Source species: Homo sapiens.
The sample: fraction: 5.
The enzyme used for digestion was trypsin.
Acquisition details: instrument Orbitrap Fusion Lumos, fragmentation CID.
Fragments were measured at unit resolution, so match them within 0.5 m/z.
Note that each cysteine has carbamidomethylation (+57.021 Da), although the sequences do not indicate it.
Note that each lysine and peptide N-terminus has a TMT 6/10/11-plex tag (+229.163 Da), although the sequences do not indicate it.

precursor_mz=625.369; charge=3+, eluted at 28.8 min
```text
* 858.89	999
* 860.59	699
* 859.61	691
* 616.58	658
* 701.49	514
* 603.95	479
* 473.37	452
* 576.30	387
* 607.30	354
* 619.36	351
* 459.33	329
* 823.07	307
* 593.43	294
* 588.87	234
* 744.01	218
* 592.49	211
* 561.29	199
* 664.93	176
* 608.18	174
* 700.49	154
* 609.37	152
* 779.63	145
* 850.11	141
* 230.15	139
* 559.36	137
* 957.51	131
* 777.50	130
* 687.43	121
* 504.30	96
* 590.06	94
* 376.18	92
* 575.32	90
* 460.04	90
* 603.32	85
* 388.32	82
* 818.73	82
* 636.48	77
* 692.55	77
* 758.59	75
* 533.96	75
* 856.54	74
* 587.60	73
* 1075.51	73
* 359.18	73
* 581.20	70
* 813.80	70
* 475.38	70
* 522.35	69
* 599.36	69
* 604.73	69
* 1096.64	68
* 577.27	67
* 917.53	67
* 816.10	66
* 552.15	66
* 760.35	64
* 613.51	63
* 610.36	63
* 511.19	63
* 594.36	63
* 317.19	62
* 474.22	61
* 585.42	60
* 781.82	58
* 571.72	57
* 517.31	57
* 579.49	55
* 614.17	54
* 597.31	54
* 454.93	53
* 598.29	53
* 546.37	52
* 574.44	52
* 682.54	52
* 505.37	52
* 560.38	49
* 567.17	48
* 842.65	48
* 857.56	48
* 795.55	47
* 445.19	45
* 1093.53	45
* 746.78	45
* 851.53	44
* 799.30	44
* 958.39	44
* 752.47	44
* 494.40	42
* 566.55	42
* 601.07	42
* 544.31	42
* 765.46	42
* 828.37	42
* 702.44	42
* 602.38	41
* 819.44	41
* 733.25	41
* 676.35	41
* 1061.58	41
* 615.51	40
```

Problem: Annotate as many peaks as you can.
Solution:
  701.49 b(11)²⁺
  473.37 y(2)
  619.36 prec-H2O³⁺
  459.33 y(4)²⁺
  744.01 y(11)²⁺
  664.93 y(9)²⁺
  700.49 y(10)²⁺ or b(6)
  779.63 y(12)²⁺
  957.51 b(9)
  376.18 y(1)
  575.32 a(5)
  603.32 b(5)
  388.32 b(2)
  475.38 b(3)
  917.53 y(4)
  317.19 b(1)
  474.22 y(2) M+1
  546.37 b(4)
  958.39 b(9) M+1
  828.37 b(8)

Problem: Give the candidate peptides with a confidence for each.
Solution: SASAGPAGESKPK (confidence 0.99)

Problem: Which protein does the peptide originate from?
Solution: E3 ubiquitin-protein ligase RNF10 (RNF10, Q8N5U6), residues 39 to 51.